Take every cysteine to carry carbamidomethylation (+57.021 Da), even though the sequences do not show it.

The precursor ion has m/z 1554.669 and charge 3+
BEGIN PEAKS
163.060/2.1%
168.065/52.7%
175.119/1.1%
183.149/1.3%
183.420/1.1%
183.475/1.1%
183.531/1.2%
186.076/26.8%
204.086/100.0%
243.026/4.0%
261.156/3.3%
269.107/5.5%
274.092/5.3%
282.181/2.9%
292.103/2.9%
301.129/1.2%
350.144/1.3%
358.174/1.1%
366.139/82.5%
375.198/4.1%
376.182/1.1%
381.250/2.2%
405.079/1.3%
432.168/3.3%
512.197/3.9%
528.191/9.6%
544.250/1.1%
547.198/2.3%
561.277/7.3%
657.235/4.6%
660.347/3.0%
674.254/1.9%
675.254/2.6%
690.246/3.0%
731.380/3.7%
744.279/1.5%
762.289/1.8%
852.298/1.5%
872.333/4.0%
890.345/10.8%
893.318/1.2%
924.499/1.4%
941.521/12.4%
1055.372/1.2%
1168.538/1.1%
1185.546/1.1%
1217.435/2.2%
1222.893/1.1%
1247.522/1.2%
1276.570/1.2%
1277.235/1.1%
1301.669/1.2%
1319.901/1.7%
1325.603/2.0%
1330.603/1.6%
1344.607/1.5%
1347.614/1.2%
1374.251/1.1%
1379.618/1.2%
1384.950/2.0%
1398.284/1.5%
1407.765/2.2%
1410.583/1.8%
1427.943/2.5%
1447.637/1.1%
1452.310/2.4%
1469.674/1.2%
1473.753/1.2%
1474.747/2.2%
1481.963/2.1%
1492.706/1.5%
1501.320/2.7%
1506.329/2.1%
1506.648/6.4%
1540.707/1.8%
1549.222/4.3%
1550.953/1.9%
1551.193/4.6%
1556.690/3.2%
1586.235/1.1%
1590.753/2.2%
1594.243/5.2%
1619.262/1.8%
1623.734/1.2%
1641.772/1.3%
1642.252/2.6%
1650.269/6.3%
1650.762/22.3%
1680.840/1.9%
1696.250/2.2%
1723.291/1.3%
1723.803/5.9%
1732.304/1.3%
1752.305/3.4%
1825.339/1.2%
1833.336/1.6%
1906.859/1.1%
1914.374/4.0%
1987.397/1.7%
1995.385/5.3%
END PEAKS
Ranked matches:
1) MHYDQSQPPYYNVTAM[Oxidation]NVPIAVWNGGK, glycosylated (about 1566 Da of glycan, composition uncertain)	90%
Precursor neutral mass: 4660.985 Da
Annotated peaks:
- 204.086: oxonium HexNAc
- 366.139: oxonium HexHexNAc
- 168.065: oxonium HexNAc-2H2O
- 186.076: oxonium HexNAc-H2O
- 1650.762: Y1²⁺+i
- 941.521: y9
- 890.345: b7
- 528.191: oxonium Hex2HexNAc
- 561.277: y5
- 1650.269: Y1²⁺
- 269.107: b2
- 375.198: y4
- 872.333: b7-H2O
- 512.197: oxonium HexHexNAcFuc
- 731.380: y7
- 261.156: y3
- 432.168: b3
- 660.347: y6
- 282.181: internal PIA
- 675.254: b5
- 547.198: b4
- 381.250: internal VPIA
- 1410.583: b11
- 762.289: b6
- 744.279: b6-H2O
- 924.499: y9-NH3
- 1723.291: Y1+Fuc²⁺
- 1247.522: b10
- 1301.669: y12
- 301.129: internal HY
- 1473.753: y14
- 544.250: y5-NH3
- 358.174: y4-NH3

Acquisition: Proteins were digested with trypsin. Fragment ions were generated by HCD.